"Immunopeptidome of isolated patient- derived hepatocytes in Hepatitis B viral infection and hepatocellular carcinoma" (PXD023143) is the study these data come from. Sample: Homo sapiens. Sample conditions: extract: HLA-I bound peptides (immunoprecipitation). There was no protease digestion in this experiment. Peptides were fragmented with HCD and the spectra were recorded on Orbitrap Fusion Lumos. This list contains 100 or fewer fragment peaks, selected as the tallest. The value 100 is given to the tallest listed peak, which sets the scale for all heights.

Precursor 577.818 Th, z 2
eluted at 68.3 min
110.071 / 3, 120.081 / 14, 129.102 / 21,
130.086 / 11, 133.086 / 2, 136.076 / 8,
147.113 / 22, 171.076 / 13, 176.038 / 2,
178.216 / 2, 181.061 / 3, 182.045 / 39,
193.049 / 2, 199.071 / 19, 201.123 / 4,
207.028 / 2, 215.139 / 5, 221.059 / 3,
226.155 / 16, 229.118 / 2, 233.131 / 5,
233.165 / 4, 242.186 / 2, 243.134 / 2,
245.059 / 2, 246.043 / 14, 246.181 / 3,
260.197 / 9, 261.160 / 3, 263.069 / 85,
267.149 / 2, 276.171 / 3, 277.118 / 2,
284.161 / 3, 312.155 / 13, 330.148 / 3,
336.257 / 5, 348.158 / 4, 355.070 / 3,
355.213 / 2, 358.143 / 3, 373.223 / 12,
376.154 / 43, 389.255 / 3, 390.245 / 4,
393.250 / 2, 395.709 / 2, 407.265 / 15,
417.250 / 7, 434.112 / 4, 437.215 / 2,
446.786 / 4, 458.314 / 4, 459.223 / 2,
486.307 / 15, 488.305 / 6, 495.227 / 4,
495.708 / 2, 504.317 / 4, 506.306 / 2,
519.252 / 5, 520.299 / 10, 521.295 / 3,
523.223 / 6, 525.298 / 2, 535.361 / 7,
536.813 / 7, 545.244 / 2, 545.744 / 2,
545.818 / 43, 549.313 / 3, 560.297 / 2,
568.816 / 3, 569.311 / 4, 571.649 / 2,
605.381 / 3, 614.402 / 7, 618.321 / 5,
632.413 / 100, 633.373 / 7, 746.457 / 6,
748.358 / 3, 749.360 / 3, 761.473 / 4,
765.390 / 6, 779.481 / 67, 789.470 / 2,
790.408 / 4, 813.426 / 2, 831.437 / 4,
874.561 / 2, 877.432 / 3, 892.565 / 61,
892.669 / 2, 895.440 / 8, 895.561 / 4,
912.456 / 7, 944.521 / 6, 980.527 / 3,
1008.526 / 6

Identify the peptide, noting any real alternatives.
DM[Oxidation]LFPKFLK
Estimated probability: 0.99

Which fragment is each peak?
120.081 -> F immonium, 129.102 -> y1-18, 130.086 -> y1-17, 147.113 -> y1, 199.071 -> b2-64, 226.155 -> PK internal, 233.165 -> LF-28 internal, 242.186 -> y2-18, 245.059 -> b2-18, 260.197 -> y2, 261.160 -> LF internal, 263.069 -> b2, 276.171 -> KF internal, 312.155 -> b3-64, 348.158 -> a3, 358.143 -> b3-18, 373.223 -> FPK internal, 376.154 -> b3, 389.255 -> y3-18, 390.245 -> y6^2+, 407.265 -> y3, 446.786 -> y7^2+, 459.223 -> b4-64, 486.307 -> LFPK internal, 488.305 -> y8-64^2+, 495.227 -> a4, 520.299 -> y8^2+, 523.223 -> b4, 535.361 -> y4, 545.818 -> parent-64^2+, 568.816 -> parent-18^2+, 632.413 -> y5, 779.481 -> y6, 831.437 -> b7-64, 877.432 -> b7-18, 892.565 -> y7, 895.440 -> b7, 944.521 -> b8-64, 980.527 -> a8, 1008.526 -> b8

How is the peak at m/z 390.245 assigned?
The peak at m/z 390.245 belongs to y6^2+, i.e. the last 6 residues (FPKFLK), charge 2+.

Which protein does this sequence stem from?
RUS family member 1 (RUSF1, Q96GQ5), residues 428 to 436.